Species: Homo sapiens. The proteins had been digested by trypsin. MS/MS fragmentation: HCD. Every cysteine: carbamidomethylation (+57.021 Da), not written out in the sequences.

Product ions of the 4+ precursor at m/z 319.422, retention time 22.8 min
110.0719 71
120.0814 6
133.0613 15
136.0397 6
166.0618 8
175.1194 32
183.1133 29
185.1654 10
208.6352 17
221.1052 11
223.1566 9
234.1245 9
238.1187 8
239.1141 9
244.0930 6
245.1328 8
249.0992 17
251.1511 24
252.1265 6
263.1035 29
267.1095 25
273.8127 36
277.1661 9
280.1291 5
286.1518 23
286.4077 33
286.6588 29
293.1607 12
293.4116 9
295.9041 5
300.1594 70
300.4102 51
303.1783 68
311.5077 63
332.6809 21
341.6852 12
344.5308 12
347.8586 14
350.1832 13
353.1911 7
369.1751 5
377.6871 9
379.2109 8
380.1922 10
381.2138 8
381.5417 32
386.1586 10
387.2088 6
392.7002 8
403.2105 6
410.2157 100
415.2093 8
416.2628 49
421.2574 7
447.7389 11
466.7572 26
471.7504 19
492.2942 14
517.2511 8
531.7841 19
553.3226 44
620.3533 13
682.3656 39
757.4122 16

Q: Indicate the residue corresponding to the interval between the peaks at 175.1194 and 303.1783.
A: The spacing comes out at 128.0589. That corresponds to glutamine (Q), residue mass 128.0586.

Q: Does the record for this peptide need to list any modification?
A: No reportable modification.

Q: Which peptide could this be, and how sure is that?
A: DQVLHEHIQR
Est. probability: 0.99

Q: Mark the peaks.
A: imm H (110.0719), y1 (175.1194), y3++ (208.6352), internal LH-CO (223.1566), internal HE-CO (239.1141), b2 (244.0930), internal HE-H2O (249.0992), internal LH (251.1511), internal HE (267.1095), y6+++ (273.8127), y4++ (277.1661), y2-NH3 (286.1518), y2 (303.1783), y7+++ (311.5077), y5-H2O++ (332.6809), y5++ (341.6852), y8+++ (344.5308), internal HIQ (379.2109), internal LHE (380.1922), y6++ (410.2157), y3 (416.2628), y7++ (466.7572), internal LHEH (517.2511), y4 (553.3226), y5 (682.3656)